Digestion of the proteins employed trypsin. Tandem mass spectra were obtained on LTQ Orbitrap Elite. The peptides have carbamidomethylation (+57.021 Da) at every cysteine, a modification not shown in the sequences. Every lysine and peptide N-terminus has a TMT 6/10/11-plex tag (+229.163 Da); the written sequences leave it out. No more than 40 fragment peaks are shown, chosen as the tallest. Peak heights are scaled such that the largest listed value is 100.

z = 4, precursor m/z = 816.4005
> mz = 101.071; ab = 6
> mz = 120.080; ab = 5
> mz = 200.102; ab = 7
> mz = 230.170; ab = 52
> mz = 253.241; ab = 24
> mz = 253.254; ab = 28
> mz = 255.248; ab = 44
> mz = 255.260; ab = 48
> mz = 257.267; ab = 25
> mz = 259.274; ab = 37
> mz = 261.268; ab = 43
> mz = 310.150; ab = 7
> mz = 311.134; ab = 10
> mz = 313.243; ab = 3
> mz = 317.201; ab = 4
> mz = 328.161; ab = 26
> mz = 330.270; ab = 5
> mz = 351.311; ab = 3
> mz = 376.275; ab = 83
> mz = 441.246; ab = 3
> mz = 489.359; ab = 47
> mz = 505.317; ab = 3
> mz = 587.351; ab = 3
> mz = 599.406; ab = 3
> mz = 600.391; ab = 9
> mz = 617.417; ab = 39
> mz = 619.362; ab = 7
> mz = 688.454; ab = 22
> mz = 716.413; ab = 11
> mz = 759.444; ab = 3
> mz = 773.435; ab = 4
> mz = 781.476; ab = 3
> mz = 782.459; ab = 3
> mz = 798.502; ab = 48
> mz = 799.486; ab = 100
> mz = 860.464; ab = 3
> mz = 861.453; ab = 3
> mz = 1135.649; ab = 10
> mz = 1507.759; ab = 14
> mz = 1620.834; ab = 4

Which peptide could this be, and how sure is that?
SPSYNKPCDLTAFDSCTSGPNEK (0.99)

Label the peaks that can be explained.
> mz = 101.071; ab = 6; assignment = ?
> mz = 120.080; ab = 5; assignment = immonium F
> mz = 200.102; ab = 7; assignment = ?
> mz = 230.170; ab = 52; assignment = whole tag
> mz = 253.241; ab = 24; assignment = ?
> mz = 253.254; ab = 28; assignment = ?
> mz = 255.248; ab = 44; assignment = ?
> mz = 255.260; ab = 48; assignment = ?
> mz = 257.267; ab = 25; assignment = ?
> mz = 259.274; ab = 37; assignment = ?
> mz = 261.268; ab = 43; assignment = ?
> mz = 310.150; ab = 7; assignment = ?
> mz = 311.134; ab = 10; assignment = ?
> mz = 313.243; ab = 3; assignment = ?
> mz = 317.201; ab = 4; assignment = b1
> mz = 328.161; ab = 26; assignment = ?
> mz = 330.270; ab = 5; assignment = ?
> mz = 351.311; ab = 3; assignment = ?
> mz = 376.275; ab = 83; assignment = y1
> mz = 441.246; ab = 3; assignment = ?
> mz = 489.359; ab = 47; assignment = ?
> mz = 505.317; ab = 3; assignment = y2
> mz = 587.351; ab = 3; assignment = ?
> mz = 599.406; ab = 3; assignment = ?
> mz = 600.391; ab = 9; assignment = ?
> mz = 617.417; ab = 39; assignment = ?
> mz = 619.362; ab = 7; assignment = y3
> mz = 688.454; ab = 22; assignment = ?
> mz = 716.413; ab = 11; assignment = y4
> mz = 759.444; ab = 3; assignment = ?
> mz = 773.435; ab = 4; assignment = y5
> mz = 781.476; ab = 3; assignment = ?
> mz = 782.459; ab = 3; assignment = ?
> mz = 798.502; ab = 48; assignment = ?
> mz = 799.486; ab = 100; assignment = ?
> mz = 860.464; ab = 3; assignment = y6
> mz = 861.453; ab = 3; assignment = b11^2+
> mz = 1135.649; ab = 10; assignment = b6
> mz = 1507.759; ab = 14; assignment = b9
> mz = 1620.834; ab = 4; assignment = b10

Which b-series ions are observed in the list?
b1, b6, b9, b10 and b11.